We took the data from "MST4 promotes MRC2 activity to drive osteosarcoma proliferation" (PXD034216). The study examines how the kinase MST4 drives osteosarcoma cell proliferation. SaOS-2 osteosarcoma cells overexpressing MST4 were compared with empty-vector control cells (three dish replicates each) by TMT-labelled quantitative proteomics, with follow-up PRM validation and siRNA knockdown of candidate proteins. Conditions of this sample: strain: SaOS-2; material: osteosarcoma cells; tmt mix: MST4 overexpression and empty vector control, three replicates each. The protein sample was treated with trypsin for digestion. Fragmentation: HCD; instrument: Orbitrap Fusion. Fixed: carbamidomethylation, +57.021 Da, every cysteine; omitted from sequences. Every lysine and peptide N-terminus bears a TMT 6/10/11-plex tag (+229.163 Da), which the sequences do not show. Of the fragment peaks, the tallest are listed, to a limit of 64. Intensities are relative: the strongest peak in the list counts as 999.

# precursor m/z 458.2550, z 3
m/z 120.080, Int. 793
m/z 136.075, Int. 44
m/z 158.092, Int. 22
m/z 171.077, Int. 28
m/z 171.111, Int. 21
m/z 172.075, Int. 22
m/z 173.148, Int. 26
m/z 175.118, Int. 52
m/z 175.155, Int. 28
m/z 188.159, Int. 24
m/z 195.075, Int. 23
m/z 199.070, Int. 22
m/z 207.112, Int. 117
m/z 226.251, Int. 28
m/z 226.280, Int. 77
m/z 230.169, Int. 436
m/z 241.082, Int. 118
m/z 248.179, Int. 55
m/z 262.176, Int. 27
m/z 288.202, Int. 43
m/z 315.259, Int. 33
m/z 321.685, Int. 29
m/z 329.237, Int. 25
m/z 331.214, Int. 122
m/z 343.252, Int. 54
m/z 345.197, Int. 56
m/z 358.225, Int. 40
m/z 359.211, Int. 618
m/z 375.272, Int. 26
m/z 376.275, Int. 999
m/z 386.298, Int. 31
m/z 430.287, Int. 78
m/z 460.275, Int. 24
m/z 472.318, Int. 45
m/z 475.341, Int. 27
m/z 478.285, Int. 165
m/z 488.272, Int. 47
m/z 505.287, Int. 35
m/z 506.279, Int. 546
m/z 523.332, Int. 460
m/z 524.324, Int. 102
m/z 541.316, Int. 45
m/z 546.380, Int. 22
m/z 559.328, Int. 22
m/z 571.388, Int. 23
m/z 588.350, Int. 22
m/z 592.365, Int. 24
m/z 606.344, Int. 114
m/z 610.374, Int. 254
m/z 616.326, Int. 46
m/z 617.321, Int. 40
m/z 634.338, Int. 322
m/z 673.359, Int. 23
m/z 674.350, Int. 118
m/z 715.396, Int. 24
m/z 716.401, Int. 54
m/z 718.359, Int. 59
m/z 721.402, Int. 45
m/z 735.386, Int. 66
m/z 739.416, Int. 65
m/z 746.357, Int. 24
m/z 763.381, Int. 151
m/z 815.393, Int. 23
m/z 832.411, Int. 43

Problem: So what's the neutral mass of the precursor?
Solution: M = (m/z − 1.00728) × 3 = 1371.743 Da.

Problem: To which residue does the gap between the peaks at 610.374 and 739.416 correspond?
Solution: Observed difference: 129.042. Matching residue: glutamate (E). Residue mass: 129.043.

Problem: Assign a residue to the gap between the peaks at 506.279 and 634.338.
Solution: The two peaks differ by 128.059; this matches glutamine (Q), residue mass 128.059.

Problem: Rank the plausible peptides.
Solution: EFQESFK (prob. 99%)

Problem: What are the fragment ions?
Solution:
120.08,imm. F
230.17,intact tag
262.18,y2(2+)
331.21,a1
359.21,b1
376.28,y1
478.29,a2
488.27,b2-H2O
506.28,b2
592.37,y3-H2O
606.34,a3
610.37,y3
616.33,b3-H2O
634.34,b3
721.40,y4-H2O
735.39,a4
739.42,y4
746.36,b4-NH3
763.38,b4

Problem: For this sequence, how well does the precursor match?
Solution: From the calculated m/z, 458.2553, an error of -0.6 ppm follows.